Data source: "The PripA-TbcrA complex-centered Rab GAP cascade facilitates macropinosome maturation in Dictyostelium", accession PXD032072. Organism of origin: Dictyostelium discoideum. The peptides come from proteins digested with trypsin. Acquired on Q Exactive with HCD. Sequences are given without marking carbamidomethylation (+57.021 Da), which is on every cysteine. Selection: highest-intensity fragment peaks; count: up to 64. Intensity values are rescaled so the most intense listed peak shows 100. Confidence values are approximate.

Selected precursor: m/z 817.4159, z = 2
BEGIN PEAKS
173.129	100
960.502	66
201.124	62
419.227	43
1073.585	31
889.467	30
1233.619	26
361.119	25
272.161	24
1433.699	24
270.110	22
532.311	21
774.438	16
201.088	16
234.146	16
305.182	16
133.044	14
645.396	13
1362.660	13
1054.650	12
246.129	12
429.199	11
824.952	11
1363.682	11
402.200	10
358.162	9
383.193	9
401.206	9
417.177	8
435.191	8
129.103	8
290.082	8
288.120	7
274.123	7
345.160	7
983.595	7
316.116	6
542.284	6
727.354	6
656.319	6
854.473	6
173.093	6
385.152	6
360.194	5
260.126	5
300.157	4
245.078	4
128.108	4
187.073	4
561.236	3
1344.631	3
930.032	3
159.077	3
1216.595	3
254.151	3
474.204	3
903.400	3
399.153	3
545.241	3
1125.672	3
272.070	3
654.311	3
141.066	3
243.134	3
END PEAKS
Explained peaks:
234.15: y2+
305.18: y3+
419.23: y4+
532.31: y5+
645.40: y6+
774.44: y7+
889.47: y8+
960.50: y9+
1073.59: y10+
1233.62: y11+
1362.66: y12+
1433.70: y13+
201.12: b2+
272.16: b3+
401.21: b4+
561.24: b5+
129.10: y1-H2O+
402.20: y4-NH3+
1216.60: y11-NH3+
254.15: b3-H2O+
383.19: b4-H2O+
727.35: b7-H2O+
173.13: a2+
141.07: int AS-H2O
159.08: int AS
173.09: int AE-CO
187.07: int AD
201.09: int AE
243.13: int EL
245.08: int DE
246.13: int CL-CO
272.07: int EC-H2O
274.12: int CL
290.08: int EC
300.16: int VAE
316.12: int ADE
345.16: int CLA
358.16: int DEL
361.12: int AEC
429.20: int LADE
474.20: int AECL
133.04: Imm-C(cam)
Leading candidate: TVAECLADELINASK
Posterior probability: 0.99
Modified residues: only the fixed ones | Molecular formula: C68H116N18O26S | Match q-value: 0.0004 | Neutral mass: 1632.817 Da | Order not shown by the fragments: T1-V2, S14-K15